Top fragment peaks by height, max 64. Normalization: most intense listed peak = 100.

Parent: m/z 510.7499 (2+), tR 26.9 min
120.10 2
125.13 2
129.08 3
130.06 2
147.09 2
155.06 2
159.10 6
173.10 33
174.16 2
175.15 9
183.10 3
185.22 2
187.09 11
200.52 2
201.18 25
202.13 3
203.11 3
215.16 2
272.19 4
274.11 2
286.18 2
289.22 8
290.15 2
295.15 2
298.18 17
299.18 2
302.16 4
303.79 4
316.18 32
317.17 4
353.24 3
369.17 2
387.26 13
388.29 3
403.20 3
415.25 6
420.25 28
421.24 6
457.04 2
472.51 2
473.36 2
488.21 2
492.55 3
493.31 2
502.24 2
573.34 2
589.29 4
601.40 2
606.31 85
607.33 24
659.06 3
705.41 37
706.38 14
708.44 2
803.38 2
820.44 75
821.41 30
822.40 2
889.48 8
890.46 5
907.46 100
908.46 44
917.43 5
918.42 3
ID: ISDVWMNR - 99%
PTMs: none | Monoisotopic mass: 1019.4859 Da | Mass error: -0.6 ppm | Explained intensity: 87% | Cleavages seen: 7 of 7 | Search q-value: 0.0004 | Protein: Endoglucanase A (celCCA, P17901) | Species: Ruminiclostridium cellulolyticum | Measured neutral mass: 1019.485 Da | Residues whose order the peaks leave open: none
Ions assigned: Imm-W at 159.10 | a2 at 173.10 | y1 at 175.15 | b2-18 at 183.10 | b2 at 201.18 | y2-17 at 272.19 | y2 at 289.22 | b3-18 at 298.18 | y4^2 at 303.79 | b3 at 316.18 | y5^2 at 353.24 | a4 at 387.26 | y3-17 at 403.20 | b4 at 415.25 | y3 at 420.25 | y3 isotope at 421.24 | a5 at 573.34 | y4-17 at 589.29 | b5 at 601.40 | y4 at 606.31 | y4 isotope at 607.33 | y5 at 705.41 | y5 isotope at 706.38 | y6-17 at 803.38 | y6 at 820.44 | y6 isotope at 821.41 | y7-18 at 889.48 | y7 at 907.46 | y7 isotope at 908.46

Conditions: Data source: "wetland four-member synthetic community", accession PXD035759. Peptides were generated by digestion with trypsin. For these measurements the instrument was LTQ Orbitrap Elite and fragmentation was done by HCD. The fragment scans are low resolution (about ±0.5 m/z).